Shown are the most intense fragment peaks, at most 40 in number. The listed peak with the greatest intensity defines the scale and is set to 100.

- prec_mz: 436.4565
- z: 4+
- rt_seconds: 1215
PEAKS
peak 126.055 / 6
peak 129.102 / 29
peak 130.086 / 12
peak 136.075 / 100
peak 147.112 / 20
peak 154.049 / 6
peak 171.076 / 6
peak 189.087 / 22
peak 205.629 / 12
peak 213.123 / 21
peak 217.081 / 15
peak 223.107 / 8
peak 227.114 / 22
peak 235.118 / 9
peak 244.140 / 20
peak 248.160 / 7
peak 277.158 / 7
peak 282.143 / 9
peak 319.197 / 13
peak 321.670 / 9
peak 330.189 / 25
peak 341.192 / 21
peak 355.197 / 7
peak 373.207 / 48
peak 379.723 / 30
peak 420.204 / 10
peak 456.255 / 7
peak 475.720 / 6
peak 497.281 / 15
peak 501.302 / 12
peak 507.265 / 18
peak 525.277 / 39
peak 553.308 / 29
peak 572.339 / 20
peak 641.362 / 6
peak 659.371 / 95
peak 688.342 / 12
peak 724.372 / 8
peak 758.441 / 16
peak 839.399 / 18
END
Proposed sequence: SRPPSYSEDGNPHATK (very strong)
Mods: none
Monoisotopic mass: 1741.8020 Da
Precursor mass error: -2.9 ppm
Intensity explained: 59%
Bond coverage: 11 of 15
Protein match: Zinc-ribbon domain-containing protein (Mp_1g20340, A0AAF6AS88)
Position in protein: 518-533
Organism: Marchantia polymorpha
Observed mass: 1741.797 Da
Residues the ladder does not order: S1-R2, P4-S5, S7-E8, G10-N11
Marked peaks: y1-H2O (129.102) | y1-NH3 (130.086) | imm. Y (136.075) | y1 (147.112) | int SE-CO (189.087) | int SE (217.081) | b2-NH3 (227.114) | int PH (235.118) | b2 (244.140) | y2 (248.160) | y5++ (277.158) | int PPS (282.143) | y3 (319.197) | b3 (341.192) | y8++ (420.204) | y4 (456.255) | y9-H2O++ (475.720) | a5 (497.281) | b5-H2O (507.265) | b5 (525.277) | y5 (553.308) | b6 (688.342) | y7 (724.372) | y8 (839.399)

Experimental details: The sample was obtained from Marchantia polymorpha. The proteins were cleaved with trypsin. The fragmentation method was HCD, and the measurements were made on Orbitrap Exploris 480.